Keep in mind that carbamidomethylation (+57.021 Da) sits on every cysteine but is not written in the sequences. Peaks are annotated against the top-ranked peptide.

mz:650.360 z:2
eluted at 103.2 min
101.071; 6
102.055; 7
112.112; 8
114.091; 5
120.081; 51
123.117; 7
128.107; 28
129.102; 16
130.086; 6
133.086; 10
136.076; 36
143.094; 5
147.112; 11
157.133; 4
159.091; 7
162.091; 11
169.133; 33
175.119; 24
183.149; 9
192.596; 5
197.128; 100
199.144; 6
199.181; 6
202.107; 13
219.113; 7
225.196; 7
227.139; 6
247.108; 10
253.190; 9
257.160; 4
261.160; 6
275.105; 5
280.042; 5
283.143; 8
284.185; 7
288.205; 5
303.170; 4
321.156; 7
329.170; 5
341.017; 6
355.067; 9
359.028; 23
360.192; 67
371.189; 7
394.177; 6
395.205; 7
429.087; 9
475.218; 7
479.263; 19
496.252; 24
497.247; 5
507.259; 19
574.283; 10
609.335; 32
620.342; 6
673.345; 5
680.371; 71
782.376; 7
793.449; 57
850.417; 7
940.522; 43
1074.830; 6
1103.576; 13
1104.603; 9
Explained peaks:
175.119: y1
395.205: y3
496.252: y4
609.335: y5
680.371: y6
793.449: y7
940.522: y8
1103.576: y9
197.128: b2
360.192: b3
507.259: b4
620.342: b5
321.156: y2-NH3
112.112: a1
169.133: a2
479.263: a4
261.160: int. FL
120.081: F immonium
136.076: Y immonium
Call: (+26)-LGYFLALTGYR
Reliability: highly likely, 90%
Calculated monoisotopic mass: 1298.7023 Da
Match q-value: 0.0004
Protein's organism: Mus musculus
Precursor neutral mass: 1298.705 Da

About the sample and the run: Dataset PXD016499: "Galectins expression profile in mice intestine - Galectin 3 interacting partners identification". Species sampled: Mus musculus. Experimental condition: strain: C57BL/6; material: jejunum enterocytes. Proteins were subjected to digestion with trypsin. The fragmentation method was HCD.